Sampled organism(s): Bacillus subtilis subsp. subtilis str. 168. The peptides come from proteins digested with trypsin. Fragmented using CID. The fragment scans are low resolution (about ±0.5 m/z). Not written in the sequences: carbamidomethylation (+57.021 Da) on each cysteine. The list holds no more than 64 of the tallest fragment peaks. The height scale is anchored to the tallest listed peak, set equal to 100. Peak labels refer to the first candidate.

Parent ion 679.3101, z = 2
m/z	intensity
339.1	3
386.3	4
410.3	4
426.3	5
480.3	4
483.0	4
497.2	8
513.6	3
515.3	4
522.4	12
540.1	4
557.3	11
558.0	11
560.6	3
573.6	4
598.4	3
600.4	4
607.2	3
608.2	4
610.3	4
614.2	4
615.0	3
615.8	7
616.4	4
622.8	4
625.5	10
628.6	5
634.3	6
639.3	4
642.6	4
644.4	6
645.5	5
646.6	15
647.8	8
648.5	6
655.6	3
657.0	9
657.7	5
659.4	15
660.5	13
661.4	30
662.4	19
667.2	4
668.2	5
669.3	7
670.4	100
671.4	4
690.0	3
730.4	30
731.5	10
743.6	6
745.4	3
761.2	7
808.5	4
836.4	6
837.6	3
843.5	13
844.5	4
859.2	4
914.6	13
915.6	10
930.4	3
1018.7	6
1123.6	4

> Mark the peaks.
y5: 522.4
y6: 659.4
y7: 730.4
y8: 843.5
y9: 914.6
y11²⁺: 557.3
b5: 515.3
b8: 836.4
b4-H2O: 426.3
b5-H2O: 497.2
b6-H2O: 610.3
parent-H2O²⁺: 670.4
y7 M+1: 731.5
b8 M+1: 837.6
y8 M+1: 844.5

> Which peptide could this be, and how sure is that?
EDAQAIAHGCTGK - 0.99

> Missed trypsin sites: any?
No.

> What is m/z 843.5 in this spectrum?
Ion: y8. m/z: 843.5. Corresponds to the last 8 residues (IAHGCTGK), charge 1+.

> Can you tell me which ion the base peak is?
m/z 670.4 is labelled parent-H2O²⁺, which refers to the whole peptide after loss of water.